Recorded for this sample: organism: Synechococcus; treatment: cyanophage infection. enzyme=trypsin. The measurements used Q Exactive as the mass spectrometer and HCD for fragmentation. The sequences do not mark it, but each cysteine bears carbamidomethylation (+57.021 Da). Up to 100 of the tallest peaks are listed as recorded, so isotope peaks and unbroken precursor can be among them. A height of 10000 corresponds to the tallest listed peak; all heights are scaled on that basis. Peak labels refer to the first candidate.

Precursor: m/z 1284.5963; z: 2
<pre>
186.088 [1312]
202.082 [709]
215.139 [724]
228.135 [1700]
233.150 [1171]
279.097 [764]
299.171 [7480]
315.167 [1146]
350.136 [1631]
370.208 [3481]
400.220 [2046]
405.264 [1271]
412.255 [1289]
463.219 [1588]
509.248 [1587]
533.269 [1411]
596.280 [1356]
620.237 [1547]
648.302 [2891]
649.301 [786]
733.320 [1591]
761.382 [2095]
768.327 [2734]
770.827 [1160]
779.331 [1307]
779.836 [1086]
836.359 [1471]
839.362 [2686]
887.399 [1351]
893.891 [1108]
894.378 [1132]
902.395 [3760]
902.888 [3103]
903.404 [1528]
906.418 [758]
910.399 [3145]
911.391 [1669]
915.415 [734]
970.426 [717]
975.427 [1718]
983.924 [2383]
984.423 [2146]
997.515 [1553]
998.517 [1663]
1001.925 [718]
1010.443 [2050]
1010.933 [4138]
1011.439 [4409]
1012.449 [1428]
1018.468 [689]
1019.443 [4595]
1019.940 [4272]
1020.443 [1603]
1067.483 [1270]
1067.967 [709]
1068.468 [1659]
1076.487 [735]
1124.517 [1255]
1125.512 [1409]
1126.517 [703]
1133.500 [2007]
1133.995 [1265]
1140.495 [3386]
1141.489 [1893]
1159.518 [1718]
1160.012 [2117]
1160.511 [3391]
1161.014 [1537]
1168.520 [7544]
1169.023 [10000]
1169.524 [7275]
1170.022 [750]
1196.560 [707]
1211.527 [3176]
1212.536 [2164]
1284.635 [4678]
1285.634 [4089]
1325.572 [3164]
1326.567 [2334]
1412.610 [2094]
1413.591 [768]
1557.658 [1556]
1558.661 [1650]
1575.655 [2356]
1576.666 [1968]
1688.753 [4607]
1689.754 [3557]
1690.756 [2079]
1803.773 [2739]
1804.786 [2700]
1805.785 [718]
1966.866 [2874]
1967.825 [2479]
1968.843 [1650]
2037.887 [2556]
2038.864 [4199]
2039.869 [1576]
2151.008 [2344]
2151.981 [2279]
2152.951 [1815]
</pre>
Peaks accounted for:
186.088: int(AN)
202.082: b2
215.139: y2-H2O
228.135: int(IN)
233.150: y2
279.097: int(DY)
299.171: int(AIN)
315.167: int(GLSG)
350.136: int(DYA)
370.208: int(AINA)
400.220: y4-H2O
412.255: int(INAL)
463.219: int(IDYA)
509.248: b5
596.280: b6
768.327: b8
779.331: b16-H2O^2+
779.836: b16-H2O^2+ iso1
836.359: b17-NH3^2+
839.362: b9
893.891: b18-NH3^2+
902.395: b18^2+
910.399: b10
983.924: b19^2+
984.423: b19^2+ iso1
1010.443: b20-H2O^2+
1010.933: b20-NH3^2+
1011.439: b20-NH3^2+ iso1
1019.443: b20^2+
1019.940: b20^2+ iso1
1020.443: b20^2+ iso2
1067.483: b21-NH3^2+
1140.495: b12
1141.489: b12 iso1
1159.518: b23-H2O^2+
1160.012: b23-H2O^2+ iso1
1160.511: b23-H2O^2+ iso2
1161.014: b23-H2O^2+ iso3
1168.520: b23^2+
1169.023: b23^2+ iso1
1169.524: b23^2+ iso2
1170.022: b23^2+ iso3
1211.527: b13
1212.536: b13 iso1
1325.572: b14
1326.567: b14 iso1
1412.610: b15
1557.658: b16-H2O
1558.661: b16-NH3
1575.655: b16
1576.666: b16 iso1
1688.753: b17
1689.754: b17 iso1
1690.756: b17 iso2
1803.773: b18
1804.786: b18 iso1
1805.785: b18 iso2
1966.866: b19
2037.887: b20
Assignment: SNHGLSGDAATEANSYIDYAINALT
How sure: 99%
Chemical formula: C109H166N30O42
Precursor mass error: +0.2 ppm
Explained intensity: 69%
Bonds covered: 16 of 24
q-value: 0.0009